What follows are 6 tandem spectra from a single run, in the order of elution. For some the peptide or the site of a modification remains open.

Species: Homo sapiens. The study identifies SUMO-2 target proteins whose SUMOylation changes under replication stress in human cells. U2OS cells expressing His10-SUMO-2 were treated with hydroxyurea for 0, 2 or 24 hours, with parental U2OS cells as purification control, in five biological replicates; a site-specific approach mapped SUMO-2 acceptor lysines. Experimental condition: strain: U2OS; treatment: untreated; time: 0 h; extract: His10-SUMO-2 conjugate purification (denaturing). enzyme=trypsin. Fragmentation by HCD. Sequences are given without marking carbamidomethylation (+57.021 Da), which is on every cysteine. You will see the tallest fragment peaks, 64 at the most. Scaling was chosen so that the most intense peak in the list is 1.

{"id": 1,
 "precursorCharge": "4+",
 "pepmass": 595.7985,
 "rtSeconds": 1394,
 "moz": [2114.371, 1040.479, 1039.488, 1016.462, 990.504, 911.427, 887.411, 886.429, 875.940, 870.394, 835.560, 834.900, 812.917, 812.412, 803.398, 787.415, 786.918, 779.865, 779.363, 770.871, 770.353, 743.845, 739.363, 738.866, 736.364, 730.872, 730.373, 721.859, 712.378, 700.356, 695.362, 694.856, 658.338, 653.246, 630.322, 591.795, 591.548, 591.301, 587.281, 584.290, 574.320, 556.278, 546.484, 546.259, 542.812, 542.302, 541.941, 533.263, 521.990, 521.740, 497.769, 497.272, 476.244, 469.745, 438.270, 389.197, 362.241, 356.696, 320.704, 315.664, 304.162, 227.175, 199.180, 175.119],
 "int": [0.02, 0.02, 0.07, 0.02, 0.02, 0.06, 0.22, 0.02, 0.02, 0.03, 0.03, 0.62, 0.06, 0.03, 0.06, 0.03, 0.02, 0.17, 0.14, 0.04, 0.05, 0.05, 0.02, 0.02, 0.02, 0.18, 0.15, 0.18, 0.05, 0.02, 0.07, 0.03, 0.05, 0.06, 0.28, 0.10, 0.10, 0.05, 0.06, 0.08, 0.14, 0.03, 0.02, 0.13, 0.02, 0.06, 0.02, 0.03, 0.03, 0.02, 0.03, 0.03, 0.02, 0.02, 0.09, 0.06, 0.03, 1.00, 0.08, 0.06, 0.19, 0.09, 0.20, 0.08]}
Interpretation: RRGVGADPEARAEAGEQPGTAER
Est. probability: 0.90
Order not shown by the fragments: R1-D7, P8-E9, A10-G15, E16-Q17, T20-A21
Peak identities: {"175.119": "y1", "304.162": "y2", "476.244": "y4", "533.263": "y5", "630.322": "y6", "315.664": "y6^2+", "887.411": "y8", "721.859": "y14^2+", "834.900": "y16^2+", "712.378": "b7", "356.696": "b7^2+", "469.745": "b9^2+", "875.940": "b17^2+", "584.290": "b17^3+", "870.394": "y8-NH3", "695.362": "b7-NH3", "738.866": "b15-NH3^2+", "803.398": "b16-NH3^2+", "591.301": "parent-H2O^4+", "591.548": "parent-NH3^4+", "591.795": "parent-NH3^4+ iso1", "739.363": "b15-NH3^2+ iso1"}

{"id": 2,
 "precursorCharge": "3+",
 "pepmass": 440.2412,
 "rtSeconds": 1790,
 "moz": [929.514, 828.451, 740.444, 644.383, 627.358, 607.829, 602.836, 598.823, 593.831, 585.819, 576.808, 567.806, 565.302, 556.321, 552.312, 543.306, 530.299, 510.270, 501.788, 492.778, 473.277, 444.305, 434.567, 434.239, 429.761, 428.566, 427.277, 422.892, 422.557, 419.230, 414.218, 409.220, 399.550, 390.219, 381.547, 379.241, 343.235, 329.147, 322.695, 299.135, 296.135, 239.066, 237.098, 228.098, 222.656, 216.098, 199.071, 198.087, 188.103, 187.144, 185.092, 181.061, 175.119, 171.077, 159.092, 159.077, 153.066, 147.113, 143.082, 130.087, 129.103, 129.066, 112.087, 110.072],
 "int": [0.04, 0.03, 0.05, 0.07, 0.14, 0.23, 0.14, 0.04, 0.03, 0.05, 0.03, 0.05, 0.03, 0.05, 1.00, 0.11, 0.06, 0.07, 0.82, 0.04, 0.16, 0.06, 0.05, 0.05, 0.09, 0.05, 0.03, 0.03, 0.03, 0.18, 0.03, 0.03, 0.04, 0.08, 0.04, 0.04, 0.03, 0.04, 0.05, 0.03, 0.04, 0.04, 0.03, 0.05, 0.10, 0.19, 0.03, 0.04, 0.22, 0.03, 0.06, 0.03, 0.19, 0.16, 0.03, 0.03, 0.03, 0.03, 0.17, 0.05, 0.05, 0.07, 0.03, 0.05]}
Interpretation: NTTGSTIAEIRR
Est. probability: 0.99
Order not shown by the fragments: A8-E9, I10-R11
Peak identities: {"175.119": "y1", "444.305": "y3", "222.656": "y3^2+", "644.383": "y5", "322.695": "y5^2+", "379.241": "y6^2+", "429.761": "y7^2+", "473.277": "y8^2+", "501.788": "y9^2+", "552.312": "y10^2+", "602.836": "y11^2+", "216.098": "b2", "427.277": "y3-NH3", "556.321": "y4-NH3", "627.358": "y5-NH3", "740.444": "y6-NH3", "492.778": "y9-H2O^2+", "543.306": "y10-H2O^2+", "593.831": "y11-H2O^2+", "198.087": "b2-H2O", "199.071": "b2-NH3", "299.135": "b3-H2O", "188.103": "a2", "434.239": "parent-H2O^3+", "434.567": "parent-NH3^3+", "159.077": "int TG", "112.087": "imm. R-NH3"}

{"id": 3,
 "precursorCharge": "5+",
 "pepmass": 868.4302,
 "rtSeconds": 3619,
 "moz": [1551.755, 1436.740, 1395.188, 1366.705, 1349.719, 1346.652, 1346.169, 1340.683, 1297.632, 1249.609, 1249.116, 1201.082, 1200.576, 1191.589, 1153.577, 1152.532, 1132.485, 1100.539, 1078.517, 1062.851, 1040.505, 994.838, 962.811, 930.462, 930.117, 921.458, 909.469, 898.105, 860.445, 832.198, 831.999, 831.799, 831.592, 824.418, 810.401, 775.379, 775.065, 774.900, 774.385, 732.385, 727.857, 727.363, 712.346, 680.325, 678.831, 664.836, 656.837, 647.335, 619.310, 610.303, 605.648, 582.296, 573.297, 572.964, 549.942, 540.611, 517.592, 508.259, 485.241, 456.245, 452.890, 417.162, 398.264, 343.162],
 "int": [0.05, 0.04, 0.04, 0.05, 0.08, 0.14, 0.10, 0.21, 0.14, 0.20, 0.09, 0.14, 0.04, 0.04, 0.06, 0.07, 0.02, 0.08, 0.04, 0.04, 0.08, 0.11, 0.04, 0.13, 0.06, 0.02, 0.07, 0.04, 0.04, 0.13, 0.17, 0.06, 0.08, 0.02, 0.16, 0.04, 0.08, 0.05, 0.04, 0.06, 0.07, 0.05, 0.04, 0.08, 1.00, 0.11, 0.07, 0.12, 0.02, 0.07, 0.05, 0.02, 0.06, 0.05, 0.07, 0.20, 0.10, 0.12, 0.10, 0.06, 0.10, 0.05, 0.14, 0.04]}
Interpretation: RGPSRYGPQYGHPPPPPPPPEYGPHADSPVLMVYGLDQSK
Est. probability: 0.90
Order not shown by the fragments: R1-G7, P8-G11, P19-A26, P29-V30, G35-K40
Peak identities: {"647.335": "y6", "810.401": "y7", "909.469": "y8", "1040.505": "y9", "1153.577": "y10", "1349.719": "y12", "1436.740": "y13", "1551.755": "y14", "1200.576": "y22^2+", "1249.116": "y23^2+", "1297.632": "y24^2+", "1346.169": "y25^2+", "930.117": "y26^3+", "994.838": "y28^3+", "774.385": "b7", "610.303": "b11^2+", "678.831": "b12^2+", "452.890": "b12^3+", "727.363": "b13^2+", "485.241": "b13^3+", "517.592": "b14^3+", "824.418": "b15^2+", "549.942": "b15^3+", "582.296": "b16^3+", "921.458": "b17^2+", "573.297": "y5-NH3", "1191.589": "y22-H2O^2+", "1249.609": "y23^2+ iso1"}

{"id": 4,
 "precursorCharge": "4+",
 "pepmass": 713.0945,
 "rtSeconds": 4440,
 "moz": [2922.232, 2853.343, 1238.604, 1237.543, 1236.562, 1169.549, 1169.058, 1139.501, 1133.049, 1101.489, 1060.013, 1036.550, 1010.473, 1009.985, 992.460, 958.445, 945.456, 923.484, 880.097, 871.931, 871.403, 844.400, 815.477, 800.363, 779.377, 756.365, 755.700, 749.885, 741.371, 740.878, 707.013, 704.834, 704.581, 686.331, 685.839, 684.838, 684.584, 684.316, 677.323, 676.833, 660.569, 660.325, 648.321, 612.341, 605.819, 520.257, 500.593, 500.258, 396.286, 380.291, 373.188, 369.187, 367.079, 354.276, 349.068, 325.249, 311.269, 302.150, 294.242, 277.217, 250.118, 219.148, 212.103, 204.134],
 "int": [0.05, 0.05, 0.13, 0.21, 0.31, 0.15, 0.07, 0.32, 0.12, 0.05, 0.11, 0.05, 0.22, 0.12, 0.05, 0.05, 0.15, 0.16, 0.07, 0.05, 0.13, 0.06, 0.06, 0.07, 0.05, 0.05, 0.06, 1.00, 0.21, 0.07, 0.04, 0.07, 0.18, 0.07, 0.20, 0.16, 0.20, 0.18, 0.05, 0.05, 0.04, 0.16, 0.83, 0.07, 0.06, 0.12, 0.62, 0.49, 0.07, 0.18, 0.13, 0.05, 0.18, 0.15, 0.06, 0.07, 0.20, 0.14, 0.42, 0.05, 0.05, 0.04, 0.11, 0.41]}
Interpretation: NPPGFAFVEFEDPRDAEDAVRGLDGK via the M+1 peak
Est. probability: 0.90
Order not shown by the fragments: N1-P2, P3-F5, F7-V8, E11-D12, P13-D18, A19-D24, G25-K26
Peak identities: {"204.134": "y2", "815.477": "y8", "749.885": "y14^2+", "500.258": "y14^3+", "871.931": "y16^2+", "945.456": "y17^2+", "1009.985": "y18^2+", "1133.049": "y20^2+", "755.700": "y20^3+", "779.377": "y21^3+", "212.103": "b2", "740.878": "y14-H2O^2+", "741.371": "y14-NH3^2+", "302.150": "int PGF", "369.187": "int DPR", "373.188": "int PGFA", "520.257": "int PGFAF", "500.593": "y14^3+ iso1"}

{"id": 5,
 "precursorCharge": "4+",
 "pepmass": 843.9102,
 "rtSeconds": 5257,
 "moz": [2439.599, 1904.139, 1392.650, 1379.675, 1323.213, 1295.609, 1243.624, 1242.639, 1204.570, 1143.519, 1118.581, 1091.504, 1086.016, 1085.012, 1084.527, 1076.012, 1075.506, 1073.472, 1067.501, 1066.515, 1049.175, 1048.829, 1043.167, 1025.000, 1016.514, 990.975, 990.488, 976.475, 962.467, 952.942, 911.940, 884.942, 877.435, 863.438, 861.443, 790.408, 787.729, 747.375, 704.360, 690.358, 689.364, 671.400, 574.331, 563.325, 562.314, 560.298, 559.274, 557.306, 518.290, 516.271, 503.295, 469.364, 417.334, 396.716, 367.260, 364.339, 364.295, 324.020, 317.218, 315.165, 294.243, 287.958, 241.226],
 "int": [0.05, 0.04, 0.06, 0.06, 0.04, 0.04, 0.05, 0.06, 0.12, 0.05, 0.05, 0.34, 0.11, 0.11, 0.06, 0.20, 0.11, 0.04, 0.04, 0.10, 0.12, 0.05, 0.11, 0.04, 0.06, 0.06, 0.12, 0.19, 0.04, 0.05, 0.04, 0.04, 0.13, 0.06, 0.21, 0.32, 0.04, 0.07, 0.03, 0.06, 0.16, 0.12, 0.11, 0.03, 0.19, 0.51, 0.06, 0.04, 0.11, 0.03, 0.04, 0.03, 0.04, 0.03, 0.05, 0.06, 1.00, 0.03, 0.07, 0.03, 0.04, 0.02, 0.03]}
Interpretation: NLSQILSDREEIAHNMQSTLDDATDAWGIK via the M+1 peak
Est. probability: 0.50
Alternative assignments: NLSQILSDREEIAHN(+0.98)MQSTLDDATDAWGIK (0.20); NLSQILSDREEIAHNMQ(+0.98)STLDDATDAWGIK (0.10); NLSQ(+0.98)ILSDREEIAHNMQSTLDDATDAWGIK (0.05)
Peak identities (first sequence): {"317.218": "y3", "503.295": "y4", "574.331": "y5", "689.364": "y6", "790.408": "y7", "861.443": "y8", "976.475": "y9", "1091.504": "y10", "1204.570": "y11", "1392.650": "y13", "1048.829": "y28^3+", "315.165": "b3", "990.488": "b17^2+", "1084.527": "b19^2+", "557.306": "y5-NH3", "1073.472": "y10-H2O", "1025.000": "b18-H2O^2+", "1075.506": "b19-H2O^2+", "1076.012": "b19-NH3^2+"}

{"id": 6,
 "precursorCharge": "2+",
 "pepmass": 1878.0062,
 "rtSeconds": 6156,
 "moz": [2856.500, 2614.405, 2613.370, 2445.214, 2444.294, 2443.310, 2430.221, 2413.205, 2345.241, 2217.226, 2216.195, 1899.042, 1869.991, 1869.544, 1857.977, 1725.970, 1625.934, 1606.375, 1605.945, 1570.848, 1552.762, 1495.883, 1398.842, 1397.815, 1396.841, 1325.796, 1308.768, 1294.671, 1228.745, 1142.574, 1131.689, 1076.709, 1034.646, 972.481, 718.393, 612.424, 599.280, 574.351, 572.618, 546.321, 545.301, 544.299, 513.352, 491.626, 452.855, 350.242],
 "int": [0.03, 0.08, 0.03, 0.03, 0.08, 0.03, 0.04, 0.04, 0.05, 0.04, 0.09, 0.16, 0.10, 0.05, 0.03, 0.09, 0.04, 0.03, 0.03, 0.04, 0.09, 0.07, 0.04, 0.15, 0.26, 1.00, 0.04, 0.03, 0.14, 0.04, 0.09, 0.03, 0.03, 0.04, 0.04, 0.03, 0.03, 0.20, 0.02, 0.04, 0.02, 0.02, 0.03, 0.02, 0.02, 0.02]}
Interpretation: GSSGASVAAAAAAAVAVVESMVTATEVAPPPPPVEVPIRK
Est. probability: 0.90
Order not shown by the fragments: G1-A13, A14-V15, A16-V17, V18-A24, T25-E26, P32-E35, P37-K40
Peak identities: {"513.352": "y4", "612.424": "y5", "1034.646": "y9", "1131.689": "y10", "1228.745": "y11", "1325.796": "y12", "1396.841": "y13", "1495.883": "y14", "1725.970": "y16", "2443.310": "y23", "972.481": "b13", "1142.574": "b15", "2430.221": "b28", "1308.768": "y12-NH3", "599.280": "b8-H2O", "1294.671": "b17-H2O", "2444.294": "y23 iso1"}